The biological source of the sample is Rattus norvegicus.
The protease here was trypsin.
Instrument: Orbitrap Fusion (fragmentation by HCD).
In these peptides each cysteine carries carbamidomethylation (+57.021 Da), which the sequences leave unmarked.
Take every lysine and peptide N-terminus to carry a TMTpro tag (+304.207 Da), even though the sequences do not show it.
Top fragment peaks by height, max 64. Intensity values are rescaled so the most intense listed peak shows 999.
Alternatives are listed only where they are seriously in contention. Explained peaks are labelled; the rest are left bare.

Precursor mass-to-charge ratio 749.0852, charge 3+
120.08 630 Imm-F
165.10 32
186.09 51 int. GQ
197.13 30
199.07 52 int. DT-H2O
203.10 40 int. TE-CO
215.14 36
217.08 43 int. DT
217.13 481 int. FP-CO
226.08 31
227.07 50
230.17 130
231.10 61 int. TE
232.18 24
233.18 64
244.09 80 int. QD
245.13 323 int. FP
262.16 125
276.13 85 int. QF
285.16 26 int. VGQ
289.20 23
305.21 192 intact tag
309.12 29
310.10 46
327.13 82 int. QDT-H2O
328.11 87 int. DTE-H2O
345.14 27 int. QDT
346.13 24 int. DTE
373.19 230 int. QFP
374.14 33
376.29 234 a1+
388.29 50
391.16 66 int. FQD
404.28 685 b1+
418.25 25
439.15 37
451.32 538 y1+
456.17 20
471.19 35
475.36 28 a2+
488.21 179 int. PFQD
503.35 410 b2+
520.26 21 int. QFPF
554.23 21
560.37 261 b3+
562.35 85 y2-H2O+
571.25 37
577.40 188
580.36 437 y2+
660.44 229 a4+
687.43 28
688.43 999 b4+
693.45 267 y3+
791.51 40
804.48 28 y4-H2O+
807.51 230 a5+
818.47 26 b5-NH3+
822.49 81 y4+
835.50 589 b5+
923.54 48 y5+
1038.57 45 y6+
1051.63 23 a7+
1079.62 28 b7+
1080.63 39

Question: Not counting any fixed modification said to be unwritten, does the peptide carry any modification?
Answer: No, none to report.

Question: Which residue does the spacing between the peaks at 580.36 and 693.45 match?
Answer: Delta = 113.09; match: leucine or isoleucine (L/I) (residue mass 113.08).

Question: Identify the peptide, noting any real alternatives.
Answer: VVGQFPFQDTELEK
Confidence: confident
Other contenders: none

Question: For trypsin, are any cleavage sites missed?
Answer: No site was missed.